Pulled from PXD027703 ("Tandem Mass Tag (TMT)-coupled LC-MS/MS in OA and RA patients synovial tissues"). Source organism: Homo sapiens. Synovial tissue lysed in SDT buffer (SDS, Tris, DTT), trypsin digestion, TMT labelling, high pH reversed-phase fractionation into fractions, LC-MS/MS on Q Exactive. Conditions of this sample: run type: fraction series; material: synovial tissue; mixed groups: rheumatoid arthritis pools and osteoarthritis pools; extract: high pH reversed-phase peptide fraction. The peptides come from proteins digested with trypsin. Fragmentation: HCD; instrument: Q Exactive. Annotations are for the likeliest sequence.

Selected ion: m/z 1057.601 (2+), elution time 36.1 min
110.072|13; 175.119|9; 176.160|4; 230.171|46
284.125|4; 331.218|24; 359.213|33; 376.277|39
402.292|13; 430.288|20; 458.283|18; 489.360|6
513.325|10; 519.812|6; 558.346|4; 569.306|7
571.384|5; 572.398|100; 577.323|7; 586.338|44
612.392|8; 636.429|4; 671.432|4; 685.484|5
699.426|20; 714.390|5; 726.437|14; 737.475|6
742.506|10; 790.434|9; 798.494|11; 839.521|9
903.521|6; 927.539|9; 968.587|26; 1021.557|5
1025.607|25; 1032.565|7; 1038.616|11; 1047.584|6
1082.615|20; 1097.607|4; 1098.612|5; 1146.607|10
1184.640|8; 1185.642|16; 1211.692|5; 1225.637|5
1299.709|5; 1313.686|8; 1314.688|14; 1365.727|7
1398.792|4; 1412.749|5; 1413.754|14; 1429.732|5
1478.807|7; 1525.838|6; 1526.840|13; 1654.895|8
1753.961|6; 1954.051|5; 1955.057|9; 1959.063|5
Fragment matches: 230.171 (tag ion); 284.125 (int(PEG)); 331.218 (b1); 376.277 (y1); 402.292 (a2); 430.288 (b2); 513.325 (b3-CH4SO); 572.398 (y3); 577.323 (b3); 612.392 (b4-CH4SO); 685.484 (y4); 726.437 (b5-CH4SO); 742.506 (y5); 790.434 (b5); 839.521 (b6-CH4SO); 903.521 (b6); 1025.607 (p-CH4SO^2); 1032.565 (b7); 1082.615 (b8-CH4SO); 1146.607 (b8); 1211.692 (y9); 1365.727 (b11-CH4SO); 1429.732 (b11); 1478.807 (b12-CH4SO)
Top candidate: [TMT6plex]-TVM[Oxidation]VNIENPEGIPVK[TMT6plex]
Estimated probability: 99%
Elemental formula: C88[13C]8H162N20[15N]2O28S; Calculated monoisotopic mass: 2113.1859 Da; Matched intensity: 51%; Cleavages seen: 11 of 14; Organism: Homo sapiens; Precursor neutral mass: 2113.187 Da